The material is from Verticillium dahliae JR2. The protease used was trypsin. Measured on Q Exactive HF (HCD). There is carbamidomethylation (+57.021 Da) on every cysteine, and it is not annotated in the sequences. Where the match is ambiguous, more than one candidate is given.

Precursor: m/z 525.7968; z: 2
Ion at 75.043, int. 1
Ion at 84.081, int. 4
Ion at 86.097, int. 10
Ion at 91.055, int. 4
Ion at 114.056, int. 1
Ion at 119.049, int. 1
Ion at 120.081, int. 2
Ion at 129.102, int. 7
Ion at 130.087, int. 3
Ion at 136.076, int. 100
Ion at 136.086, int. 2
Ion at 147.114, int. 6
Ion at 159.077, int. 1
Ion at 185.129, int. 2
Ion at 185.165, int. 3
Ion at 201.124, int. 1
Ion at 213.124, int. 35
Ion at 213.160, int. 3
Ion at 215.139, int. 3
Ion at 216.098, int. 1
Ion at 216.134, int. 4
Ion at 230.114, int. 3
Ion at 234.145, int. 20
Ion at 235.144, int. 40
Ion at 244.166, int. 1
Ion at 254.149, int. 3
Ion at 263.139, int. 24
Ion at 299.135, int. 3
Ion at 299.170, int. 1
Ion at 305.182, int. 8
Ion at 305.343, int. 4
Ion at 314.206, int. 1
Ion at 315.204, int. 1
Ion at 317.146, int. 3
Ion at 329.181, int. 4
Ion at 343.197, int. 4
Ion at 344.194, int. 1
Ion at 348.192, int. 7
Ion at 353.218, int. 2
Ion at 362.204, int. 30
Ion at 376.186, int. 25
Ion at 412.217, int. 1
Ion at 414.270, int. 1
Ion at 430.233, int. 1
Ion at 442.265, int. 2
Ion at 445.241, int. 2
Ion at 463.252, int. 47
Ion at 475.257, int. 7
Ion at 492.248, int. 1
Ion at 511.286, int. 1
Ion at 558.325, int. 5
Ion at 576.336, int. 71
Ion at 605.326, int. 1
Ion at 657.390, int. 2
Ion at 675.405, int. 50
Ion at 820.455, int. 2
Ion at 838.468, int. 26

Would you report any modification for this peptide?
Yes. On the peptide: acetylation on the N-terminus.

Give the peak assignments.
84.08 imm. K-NH3; 86.10 imm. L/I; 114.06 b1; 129.10 y1-H2O; 130.09 y1-NH3; 136.08 imm. Y; 147.11 y1; 159.08 TG internal; 185.13 a2; 185.17 VI-CO internal; 213.12 b2; 213.16 VI internal; 215.14 IT internal; 216.10 GAS internal; 216.13 y2-H2O; 230.11 TGA internal; 234.15 y2; 235.14 VY-CO internal; 263.14 VY internal; 305.18 y3; 314.21 VIT internal; 317.15 TGAS internal; 343.20 ITGA internal; 344.19 y4-H2O; 348.19 a3; 362.20 y4; 376.19 b3; 445.24 y5-H2O; 463.25 y5; 475.26 b4; 558.33 y6-H2O; 576.34 y6; 657.39 y7-H2O; 675.41 y7; 820.46 y8-H2O; 838.47 y8

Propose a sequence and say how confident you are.
[+42.0106]-AVYVITGASK [99%]

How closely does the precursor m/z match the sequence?
Using the theoretical m/z of 525.7951, one obtains an error of +3.2 ppm.

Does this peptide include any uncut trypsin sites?
Count: 0.

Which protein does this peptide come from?
Short chain dehydrogenase (BJF96_g1729, A0A2J8F3Z6), residues 2 to 11.

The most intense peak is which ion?
What appears at m/z 136.076 is imm. Y, namely the immonium ion of tyrosine.